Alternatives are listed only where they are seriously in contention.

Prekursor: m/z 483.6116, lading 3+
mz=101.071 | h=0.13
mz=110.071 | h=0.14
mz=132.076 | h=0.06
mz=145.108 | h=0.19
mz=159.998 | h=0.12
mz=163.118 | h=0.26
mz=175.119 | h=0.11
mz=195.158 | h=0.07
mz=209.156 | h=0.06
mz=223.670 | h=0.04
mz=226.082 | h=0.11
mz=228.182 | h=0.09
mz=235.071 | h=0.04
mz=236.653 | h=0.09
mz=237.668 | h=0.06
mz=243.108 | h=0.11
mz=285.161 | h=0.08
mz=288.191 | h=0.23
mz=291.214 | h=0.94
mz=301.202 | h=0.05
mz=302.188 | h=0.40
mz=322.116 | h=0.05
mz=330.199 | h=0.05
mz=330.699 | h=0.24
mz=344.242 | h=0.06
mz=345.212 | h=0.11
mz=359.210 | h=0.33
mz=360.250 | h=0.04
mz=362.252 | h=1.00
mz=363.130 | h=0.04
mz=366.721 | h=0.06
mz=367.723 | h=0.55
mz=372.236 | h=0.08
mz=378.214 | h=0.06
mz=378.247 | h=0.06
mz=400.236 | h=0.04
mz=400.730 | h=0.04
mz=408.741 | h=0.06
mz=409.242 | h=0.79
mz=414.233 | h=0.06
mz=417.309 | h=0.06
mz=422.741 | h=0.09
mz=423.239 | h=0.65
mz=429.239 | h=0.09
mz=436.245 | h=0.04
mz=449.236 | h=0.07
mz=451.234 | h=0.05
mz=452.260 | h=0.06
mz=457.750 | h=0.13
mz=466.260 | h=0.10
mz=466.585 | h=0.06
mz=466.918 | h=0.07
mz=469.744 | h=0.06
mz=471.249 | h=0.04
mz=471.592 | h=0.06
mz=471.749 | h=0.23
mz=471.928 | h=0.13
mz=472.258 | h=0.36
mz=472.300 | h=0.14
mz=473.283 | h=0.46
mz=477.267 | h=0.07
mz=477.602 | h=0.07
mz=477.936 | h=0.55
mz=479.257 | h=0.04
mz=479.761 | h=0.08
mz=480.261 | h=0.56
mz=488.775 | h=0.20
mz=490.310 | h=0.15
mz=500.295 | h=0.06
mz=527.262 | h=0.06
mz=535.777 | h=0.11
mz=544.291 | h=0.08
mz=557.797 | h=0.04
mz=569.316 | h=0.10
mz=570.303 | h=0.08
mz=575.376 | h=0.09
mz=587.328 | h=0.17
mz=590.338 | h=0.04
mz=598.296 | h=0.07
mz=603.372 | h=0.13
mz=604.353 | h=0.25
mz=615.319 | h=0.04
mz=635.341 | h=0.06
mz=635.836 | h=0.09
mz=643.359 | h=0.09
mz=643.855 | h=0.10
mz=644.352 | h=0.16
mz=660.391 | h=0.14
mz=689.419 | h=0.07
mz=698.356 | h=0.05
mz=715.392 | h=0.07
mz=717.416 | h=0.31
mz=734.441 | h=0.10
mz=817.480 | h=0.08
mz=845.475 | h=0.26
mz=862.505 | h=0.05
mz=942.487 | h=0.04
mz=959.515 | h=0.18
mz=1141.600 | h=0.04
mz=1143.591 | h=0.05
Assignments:
mz,ion
101.07,Imm-Q
145.11,cleaved tag
209.16,b1^2+
237.67,b2^2+
243.11,internal QN
291.21,y1
302.19,b3^2+
330.70,b4^2+
344.24,y2-H2O
359.21,b5^2+
362.25,y2
414.23,b6-H2O^2+
417.31,b1
423.24,b6^2+
471.75,b7-NH3^2+
472.30,y3-H2O
473.28,y3-NH3
477.60,parent-H2O^3+
477.94,parent-NH3^3+
480.26,b7^2+
490.31,y3
535.78,b8-NH3^2+
544.29,b8^2+
575.38,a3
587.33,y4-NH3
603.37,b3
604.35,y4
643.36,b4-NH3
660.39,b4
689.42,a5
715.39,y5-NH3
717.42,b5
817.48,a6
845.48,b6
942.49,b7-NH3
959.52,b7
Candidate: (+144.10)-K(+144.10)GEGGQNQAK(+144.10)
Confidence in the match: 0.99
Mods: an iTRAQ 4-plex tag on the N-terminus, an iTRAQ 4-plex tag on K1 and an iTRAQ 4-plex tag on K10
Chemical formula: C52[13C]9H105N18[15N]3O19
Calculated monoisotopic mass: 1447.8109 Da
Error: +1.5 ppm
Matched intensity: 57%
Bond coverage: 9 of 9
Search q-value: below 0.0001
Protein: Ribosome-binding protein 1 (Rrbp1, Q99PL5)
Organism: Mus musculus
Order taken from the database: none

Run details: In terms of species, the sample is from Mus musculus. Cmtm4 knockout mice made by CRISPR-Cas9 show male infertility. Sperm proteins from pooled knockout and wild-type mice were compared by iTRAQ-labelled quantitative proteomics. The sample: material: sperm; itraq mix: Cmtm4 knockout and wild type. Proteins were cut into peptides with trypsin. The peptides were measured on Q Exactive.